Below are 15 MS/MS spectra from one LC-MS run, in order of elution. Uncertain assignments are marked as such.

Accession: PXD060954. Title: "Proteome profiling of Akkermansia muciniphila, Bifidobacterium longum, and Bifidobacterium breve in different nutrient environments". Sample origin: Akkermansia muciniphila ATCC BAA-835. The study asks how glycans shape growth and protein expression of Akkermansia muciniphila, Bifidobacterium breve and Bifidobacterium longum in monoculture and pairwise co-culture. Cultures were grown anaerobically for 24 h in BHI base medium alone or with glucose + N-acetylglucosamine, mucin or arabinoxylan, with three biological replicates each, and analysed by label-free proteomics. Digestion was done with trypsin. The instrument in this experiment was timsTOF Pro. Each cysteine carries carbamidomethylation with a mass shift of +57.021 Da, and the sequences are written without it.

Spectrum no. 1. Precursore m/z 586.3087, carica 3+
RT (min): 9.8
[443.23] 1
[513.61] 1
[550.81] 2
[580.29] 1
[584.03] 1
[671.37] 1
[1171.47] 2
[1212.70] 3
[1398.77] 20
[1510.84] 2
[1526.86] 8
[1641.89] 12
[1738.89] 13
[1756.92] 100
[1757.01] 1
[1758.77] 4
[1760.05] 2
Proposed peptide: N(+0.98)DKGEIIRPQAAAGTSK
Est. probability: 75%
Lower-ranked matches: none close
Fragment ions: 1212.70 y12; 671.37 y13++; 1398.77 y14; 1526.86 y15; 1641.89 y16; 1756.92 precursor

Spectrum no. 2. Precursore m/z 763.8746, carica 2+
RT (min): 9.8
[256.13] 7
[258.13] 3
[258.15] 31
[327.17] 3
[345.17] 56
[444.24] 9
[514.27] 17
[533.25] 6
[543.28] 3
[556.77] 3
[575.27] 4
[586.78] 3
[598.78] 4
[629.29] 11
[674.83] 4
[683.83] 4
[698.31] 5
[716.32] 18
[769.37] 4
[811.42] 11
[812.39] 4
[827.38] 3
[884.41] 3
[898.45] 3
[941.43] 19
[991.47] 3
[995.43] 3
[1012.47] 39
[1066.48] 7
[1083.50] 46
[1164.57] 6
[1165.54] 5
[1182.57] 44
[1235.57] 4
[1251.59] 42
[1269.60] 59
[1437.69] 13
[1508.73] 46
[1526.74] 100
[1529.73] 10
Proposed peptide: QADKADSPQAAVSPAA
Est. probability: 99%
Lower-ranked matches: none close
Intensity explained: 83%
Backbone bonds with an ion: 9 of 15
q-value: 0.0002
Termini: one end was not made by the enzyme
Order not shown by the fragments: Q1-D6, P8-Q9
Fragment ions: 258.15 y3; 345.17 y4; 444.24 y5; 811.42 y9; 898.45 y10; 629.29 b6; 716.32 b7; 941.43 b9; 1012.47 b10; 1083.50 b11; 1182.57 b12; 1269.60 b13; 683.83 b14++; 1437.69 b15; 327.17 y4-H2O; 698.31 b7-H2O; 995.43 b10-NH3; 1066.48 b11-NH3; 533.25 b11-H2O++; 1164.57 b12-H2O; 1165.54 b12-NH3; 1251.59 b13-H2O; 674.83 b14-H2O++; 1526.74 precursor; 256.13 int(SPA)

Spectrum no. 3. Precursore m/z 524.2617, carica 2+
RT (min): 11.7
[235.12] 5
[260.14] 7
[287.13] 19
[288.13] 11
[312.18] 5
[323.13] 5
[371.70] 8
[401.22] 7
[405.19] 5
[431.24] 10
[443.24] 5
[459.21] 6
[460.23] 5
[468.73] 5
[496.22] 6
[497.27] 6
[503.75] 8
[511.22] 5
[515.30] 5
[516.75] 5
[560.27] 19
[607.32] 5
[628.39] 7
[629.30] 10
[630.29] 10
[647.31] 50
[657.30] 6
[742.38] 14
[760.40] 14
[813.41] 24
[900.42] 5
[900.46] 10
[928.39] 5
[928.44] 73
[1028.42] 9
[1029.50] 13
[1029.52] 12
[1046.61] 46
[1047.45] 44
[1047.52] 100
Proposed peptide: no confident match

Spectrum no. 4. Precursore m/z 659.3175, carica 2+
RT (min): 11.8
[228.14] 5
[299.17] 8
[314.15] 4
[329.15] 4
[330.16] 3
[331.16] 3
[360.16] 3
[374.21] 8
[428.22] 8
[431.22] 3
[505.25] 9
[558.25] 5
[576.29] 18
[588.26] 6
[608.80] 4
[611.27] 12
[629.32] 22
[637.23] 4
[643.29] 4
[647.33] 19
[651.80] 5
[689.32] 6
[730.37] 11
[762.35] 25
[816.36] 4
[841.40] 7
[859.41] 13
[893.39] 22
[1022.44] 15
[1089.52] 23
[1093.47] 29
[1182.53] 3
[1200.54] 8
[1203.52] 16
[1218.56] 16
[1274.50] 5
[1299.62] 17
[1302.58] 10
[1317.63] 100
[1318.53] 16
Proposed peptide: VET(-18.01)FETPQDAAK
Est. probability: 35%
Lower-ranked matches: none close
Fragment ions: 629.32 y6; 730.37 y7; 859.41 y8; 1089.52 y10; 1218.56 y11; 588.26 b5; 689.32 b6; 841.40 y8-H2O; 1200.54 y11-H2O; 1317.63 precursor

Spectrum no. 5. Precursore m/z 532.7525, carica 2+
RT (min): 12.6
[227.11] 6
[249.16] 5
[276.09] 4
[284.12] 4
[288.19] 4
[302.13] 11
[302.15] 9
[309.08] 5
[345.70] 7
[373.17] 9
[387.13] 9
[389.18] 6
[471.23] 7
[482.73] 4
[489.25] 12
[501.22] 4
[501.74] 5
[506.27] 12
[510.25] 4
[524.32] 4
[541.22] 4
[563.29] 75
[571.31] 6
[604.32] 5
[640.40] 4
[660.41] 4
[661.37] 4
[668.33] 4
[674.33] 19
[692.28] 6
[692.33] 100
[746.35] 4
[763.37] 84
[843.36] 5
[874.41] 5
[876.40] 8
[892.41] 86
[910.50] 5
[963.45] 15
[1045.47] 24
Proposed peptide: TAEAEGW(+31.99)LR
Est. probability: 85%
Lower-ranked matches: none close
Intensity explained: 75%
Backbone bonds with an ion: 6 of 8
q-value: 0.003
Order not shown by the fragments: W7-R9
Fragment ions: 506.27 y3; 563.29 y4; 692.33 y5; 763.37 y6; 892.41 y7; 963.45 y8; 302.13 b3; 373.17 b4; 489.25 y3-NH3; 674.33 y5-H2O; 746.35 y6-NH3; 874.41 y7-H2O; 284.12 b3-H2O; 541.22 b6-H2O; 276.09 int(GW(+31.99)); 389.18 int(GW(+31.99)L)

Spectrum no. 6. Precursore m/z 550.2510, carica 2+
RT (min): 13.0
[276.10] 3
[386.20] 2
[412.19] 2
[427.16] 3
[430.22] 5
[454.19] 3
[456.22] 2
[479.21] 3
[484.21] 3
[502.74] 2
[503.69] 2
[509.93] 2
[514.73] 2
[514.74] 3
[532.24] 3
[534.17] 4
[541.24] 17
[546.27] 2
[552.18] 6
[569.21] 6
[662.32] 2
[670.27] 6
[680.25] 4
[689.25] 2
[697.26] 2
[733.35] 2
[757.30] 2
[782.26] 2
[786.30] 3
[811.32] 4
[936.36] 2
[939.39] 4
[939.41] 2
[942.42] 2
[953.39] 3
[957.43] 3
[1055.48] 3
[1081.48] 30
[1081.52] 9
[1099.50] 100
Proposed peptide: AAFLQDPGEK, carrying an aluminium ion in place of three protons (+23.958 Da) at an undetermined site
Est. probability: 90%
Lower-ranked matches: none close
Fragment ions: 430.22 y4; 569.21 y5; 697.26 y6; 957.43 y8; 479.21 y8++; 514.73 y9++; 670.27 b6; 953.39 b9; 552.18 y5-NH3; 680.25 y6-NH3; 939.41 y8-H2O; 936.36 b9-NH3; 541.24 precursor-H2O++; 1099.50 precursor

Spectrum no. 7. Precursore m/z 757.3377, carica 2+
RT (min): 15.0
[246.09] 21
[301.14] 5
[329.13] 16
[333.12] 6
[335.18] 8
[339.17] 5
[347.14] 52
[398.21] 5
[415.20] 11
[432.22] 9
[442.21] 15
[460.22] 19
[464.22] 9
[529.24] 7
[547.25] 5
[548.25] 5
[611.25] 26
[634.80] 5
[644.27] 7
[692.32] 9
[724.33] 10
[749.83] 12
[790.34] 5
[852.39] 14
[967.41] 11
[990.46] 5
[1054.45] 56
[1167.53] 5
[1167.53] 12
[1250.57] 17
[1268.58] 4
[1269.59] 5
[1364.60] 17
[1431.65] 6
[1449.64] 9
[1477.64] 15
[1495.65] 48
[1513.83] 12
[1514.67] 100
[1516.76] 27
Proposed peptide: MNTISDQIM(+15.99)EGMK
Est. probability: 98%
Lower-ranked matches: none close
Intensity explained: 55%
Backbone bonds with an ion: 9 of 12
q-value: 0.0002
Termini: one end was not made by the enzyme
Order not shown by the fragments: M1-N2, G11-K13
Fragment ions: 335.18 y3; 464.22 y4; 611.25 y5; 724.33 y6; 852.39 y7; 967.41 y8; 1054.45 y9; 1167.53 y10; 1268.58 y11; 634.80 y11++; 246.09 b2; 347.14 b3; 460.22 b4; 547.25 b5; 790.34 b7; 1250.57 y11-H2O; 1364.60 y12-H2O; 329.13 b3-H2O; 442.21 b4-H2O; 529.24 b5-H2O; 644.27 b6-H2O; 432.22 a4; 1269.59 y11 isotope

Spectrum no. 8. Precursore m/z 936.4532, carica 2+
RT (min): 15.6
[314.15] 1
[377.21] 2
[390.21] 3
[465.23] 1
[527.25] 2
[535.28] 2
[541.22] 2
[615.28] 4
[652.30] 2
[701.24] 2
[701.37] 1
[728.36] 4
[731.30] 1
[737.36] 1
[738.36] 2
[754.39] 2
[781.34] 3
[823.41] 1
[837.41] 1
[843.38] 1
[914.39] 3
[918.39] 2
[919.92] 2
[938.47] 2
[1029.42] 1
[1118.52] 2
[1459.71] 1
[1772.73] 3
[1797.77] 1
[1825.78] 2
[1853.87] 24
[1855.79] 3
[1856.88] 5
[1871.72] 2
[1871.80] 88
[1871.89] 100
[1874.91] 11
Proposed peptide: QANVNNISLHEFDNTR
Est. probability: 90%
Lower-ranked matches: none close
Intensity explained: 41%
Backbone bonds with an ion: 8 of 15
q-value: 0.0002
Termini: one end was not made by the enzyme
Order not shown by the fragments: Q1-N3, N6-I7, S8-L9, F12-D13, N14-R16
Fragment ions: 390.21 y3; 652.30 y5; 781.34 y6; 918.39 y7; 1118.52 y9; 1459.71 y12; 314.15 b3; 527.25 b5; 754.39 b7; 737.36 b7-NH3; 823.41 b8-H2O; 1871.89 precursor

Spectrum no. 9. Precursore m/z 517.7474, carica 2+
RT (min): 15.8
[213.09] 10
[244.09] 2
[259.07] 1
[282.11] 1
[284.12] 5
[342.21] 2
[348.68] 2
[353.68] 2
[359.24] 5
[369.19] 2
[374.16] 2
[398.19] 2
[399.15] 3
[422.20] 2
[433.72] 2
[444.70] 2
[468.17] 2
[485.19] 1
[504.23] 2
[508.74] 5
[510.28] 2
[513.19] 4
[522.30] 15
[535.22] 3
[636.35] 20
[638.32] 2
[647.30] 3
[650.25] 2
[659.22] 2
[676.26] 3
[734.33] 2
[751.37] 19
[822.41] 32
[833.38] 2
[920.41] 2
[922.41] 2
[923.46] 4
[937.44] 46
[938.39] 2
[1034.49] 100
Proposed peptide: PDADNYAIR
Est. probability: 99%
Lower-ranked matches: none close
Intensity explained: 84%
Backbone bonds with an ion: 6 of 8
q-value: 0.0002
Termini: one end was not made by the enzyme
Order not shown by the fragments: A7-R9
Fragment ions: 359.24 y3; 522.30 y4; 636.35 y5; 751.37 y6; 822.41 y7; 937.44 y8; 213.09 b2; 284.12 b3; 399.15 b4; 513.19 b5; 920.41 y8-NH3; 659.22 b6-NH3; 508.74 precursor-H2O++; 1034.49 precursor

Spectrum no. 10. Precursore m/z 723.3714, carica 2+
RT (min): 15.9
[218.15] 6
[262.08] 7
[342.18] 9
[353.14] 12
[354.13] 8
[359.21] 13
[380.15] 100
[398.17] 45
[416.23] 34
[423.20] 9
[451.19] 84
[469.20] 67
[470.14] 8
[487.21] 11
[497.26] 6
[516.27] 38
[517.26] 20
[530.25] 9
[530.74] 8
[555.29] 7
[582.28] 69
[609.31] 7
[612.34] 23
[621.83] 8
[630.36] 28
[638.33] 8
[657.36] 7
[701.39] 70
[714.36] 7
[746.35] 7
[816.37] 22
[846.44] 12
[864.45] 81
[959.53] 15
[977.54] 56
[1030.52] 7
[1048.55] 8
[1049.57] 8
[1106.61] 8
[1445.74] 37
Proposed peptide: (-18.01)-EGQTAIYALTGPSR
Est. probability: 75%
Lower-ranked matches: none close
Fragment ions: 359.21 y3; 416.23 y4; 630.36 y6; 701.39 y7; 864.45 y8; 977.54 y9; 398.17 b4; 469.20 b5; 582.28 b6; 816.37 b8; 1030.52 b10; 342.18 y3-NH3; 612.34 y6-H2O; 846.44 y8-H2O; 959.53 y9-H2O; 516.27 y10-NH3++; 380.15 b4-H2O; 451.19 b5-H2O; 714.36 precursor-H2O++; 1445.74 precursor

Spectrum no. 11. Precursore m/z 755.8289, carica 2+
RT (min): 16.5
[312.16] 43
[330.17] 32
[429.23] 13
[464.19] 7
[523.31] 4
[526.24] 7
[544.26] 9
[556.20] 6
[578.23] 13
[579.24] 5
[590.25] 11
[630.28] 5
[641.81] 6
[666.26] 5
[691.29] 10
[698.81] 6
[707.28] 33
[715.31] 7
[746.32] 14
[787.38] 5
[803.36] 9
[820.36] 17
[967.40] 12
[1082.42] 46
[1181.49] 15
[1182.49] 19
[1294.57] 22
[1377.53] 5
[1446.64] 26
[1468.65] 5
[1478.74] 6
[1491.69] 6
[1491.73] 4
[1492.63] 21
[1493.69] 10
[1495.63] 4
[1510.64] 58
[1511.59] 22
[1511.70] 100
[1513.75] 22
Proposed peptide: DTIVDM(+15.99)LENCER
Est. probability: 99%
Lower-ranked matches: none close
Intensity explained: 52%
Backbone bonds with an ion: 8 of 11
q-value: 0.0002
Termini: one end was not made by the enzyme
Order not shown by the fragments: D1-T2, C10-R12
Fragment ions: 464.19 y3; 578.23 y4; 707.28 y5; 820.36 y6; 967.40 y7; 1082.42 y8; 1181.49 y9; 1294.57 y10; 330.17 b3; 429.23 b4; 544.26 b5; 691.29 b6; 312.16 b3-H2O; 1510.64 precursor; 1182.49 y9 isotope

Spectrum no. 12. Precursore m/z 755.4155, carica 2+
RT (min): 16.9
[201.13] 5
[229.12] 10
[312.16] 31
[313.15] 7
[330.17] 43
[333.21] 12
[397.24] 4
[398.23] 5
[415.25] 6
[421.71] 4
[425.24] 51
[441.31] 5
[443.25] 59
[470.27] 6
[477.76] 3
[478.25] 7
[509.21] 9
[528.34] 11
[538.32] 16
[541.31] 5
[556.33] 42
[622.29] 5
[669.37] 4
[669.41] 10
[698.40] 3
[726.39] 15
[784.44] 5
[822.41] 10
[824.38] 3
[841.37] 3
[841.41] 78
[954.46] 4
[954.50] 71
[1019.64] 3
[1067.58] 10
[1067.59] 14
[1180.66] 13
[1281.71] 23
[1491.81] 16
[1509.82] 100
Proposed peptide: DLTIIIN(+0.98)GQAHSVK
Est. probability: 99%
Lower-ranked matches: none close
Intensity explained: 88%
Backbone bonds with an ion: 10 of 13
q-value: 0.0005
Order not shown by the fragments: D1-L2, S12-K14
Fragment ions: 333.21 y3; 470.27 y4; 541.31 y5; 669.37 y6; 726.39 y7; 841.41 y8; 954.50 y9; 477.76 y9++; 1067.59 y10; 1180.66 y11; 1281.71 y12; 229.12 b2; 330.17 b3; 443.25 b4; 556.33 b5; 669.41 b6; 784.44 b7; 824.38 y8-NH3; 312.16 b3-H2O; 425.24 b4-H2O; 538.32 b5-H2O; 201.13 a2; 415.25 a4; 528.34 a5; 1509.82 precursor; 441.31 int(LTII)

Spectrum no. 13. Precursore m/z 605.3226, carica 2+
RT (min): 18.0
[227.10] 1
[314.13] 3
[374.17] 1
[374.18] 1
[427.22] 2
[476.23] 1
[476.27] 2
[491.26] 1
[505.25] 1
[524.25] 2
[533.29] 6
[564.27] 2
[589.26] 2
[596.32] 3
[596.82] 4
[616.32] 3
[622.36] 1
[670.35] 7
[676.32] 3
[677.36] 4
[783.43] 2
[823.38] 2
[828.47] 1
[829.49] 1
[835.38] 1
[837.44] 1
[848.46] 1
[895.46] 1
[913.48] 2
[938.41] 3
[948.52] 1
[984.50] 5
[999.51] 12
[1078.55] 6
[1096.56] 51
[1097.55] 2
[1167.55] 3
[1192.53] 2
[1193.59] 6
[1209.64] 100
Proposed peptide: LPSELHGLTDK
Est. probability: 99%
Lower-ranked matches: none close
Intensity explained: 81%
Backbone bonds with an ion: 7 of 10
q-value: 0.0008
Termini: one end was not made by the enzyme
Order not shown by the fragments: S3-E4, L8-T9, D10-K11
Fragment ions: 476.27 y4; 533.29 y5; 670.35 y6; 783.43 y7; 999.51 y9; 1096.56 y10; 427.22 b4; 677.36 b6; 948.52 b9; 895.46 y8-NH3; 1078.55 y10-H2O; 596.32 precursor-H2O++; 596.82 precursor-NH3++; 1209.64 precursor; 314.13 int(PSE); 564.27 int(PSELH)

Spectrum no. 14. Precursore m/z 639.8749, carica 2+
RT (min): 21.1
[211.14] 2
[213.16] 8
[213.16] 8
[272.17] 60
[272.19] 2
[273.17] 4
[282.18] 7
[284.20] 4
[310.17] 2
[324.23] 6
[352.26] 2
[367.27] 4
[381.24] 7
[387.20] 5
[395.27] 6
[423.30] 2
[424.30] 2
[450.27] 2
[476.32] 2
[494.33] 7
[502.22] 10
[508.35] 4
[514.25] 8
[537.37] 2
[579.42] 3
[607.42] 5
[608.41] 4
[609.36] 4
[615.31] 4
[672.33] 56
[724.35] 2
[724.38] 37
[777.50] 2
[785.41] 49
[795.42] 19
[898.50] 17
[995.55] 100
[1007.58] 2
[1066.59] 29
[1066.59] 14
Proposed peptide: VLAPILGIDDPR
Est. probability: 99%
Lower-ranked matches: none close
Intensity explained: 74%
Backbone bonds with an ion: 9 of 11
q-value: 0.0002
Termini: one end was not made by the enzyme
Order not shown by the fragments: V1-L2, P11-R12
Fragment ions: 272.17 y2; 387.20 y3; 502.22 y4; 615.31 y5; 672.33 y6; 785.41 y7; 898.50 y8; 995.55 y9; 1066.59 y10; 213.16 b2; 284.20 b3; 381.24 b4; 494.33 b5; 607.42 b6; 1007.58 b10; 476.32 b5-H2O; 579.42 a6; 211.14 int(PI); 282.18 int(LAP); 324.23 int(PIL); 395.27 int(LAPI); 609.36 int(PILGID)

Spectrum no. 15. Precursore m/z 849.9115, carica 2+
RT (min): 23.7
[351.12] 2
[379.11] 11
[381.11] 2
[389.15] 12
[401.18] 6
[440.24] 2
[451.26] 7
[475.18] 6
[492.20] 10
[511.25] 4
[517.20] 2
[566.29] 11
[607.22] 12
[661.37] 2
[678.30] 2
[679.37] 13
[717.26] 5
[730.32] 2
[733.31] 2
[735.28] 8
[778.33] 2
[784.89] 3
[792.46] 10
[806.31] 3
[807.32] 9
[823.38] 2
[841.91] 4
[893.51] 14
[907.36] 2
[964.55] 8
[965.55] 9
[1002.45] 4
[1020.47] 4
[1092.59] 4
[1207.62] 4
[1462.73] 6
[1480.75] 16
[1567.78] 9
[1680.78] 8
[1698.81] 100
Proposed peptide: MSCLDQATLLDYLR
Est. probability: 99%
Lower-ranked matches: none close
Intensity explained: 78%
Backbone bonds with an ion: 11 of 13
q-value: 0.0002
Termini: one end was not made by the enzyme
Order not shown by the fragments: Y12-R14
Fragment ions: 451.26 y3; 566.29 y4; 679.37 y5; 792.46 y6; 893.51 y7; 964.55 y8; 1092.59 y9; 1207.62 y10; 1480.75 y12; 1567.78 y13; 379.11 b3; 492.20 b4; 607.22 b5; 735.28 b6; 806.31 b7; 907.36 b8; 661.37 y5-H2O; 1462.73 y12-H2O; 717.26 b6-H2O; 1002.45 b9-H2O; 1698.81 precursor; 517.20 int(CLDQ); 965.55 y8 isotope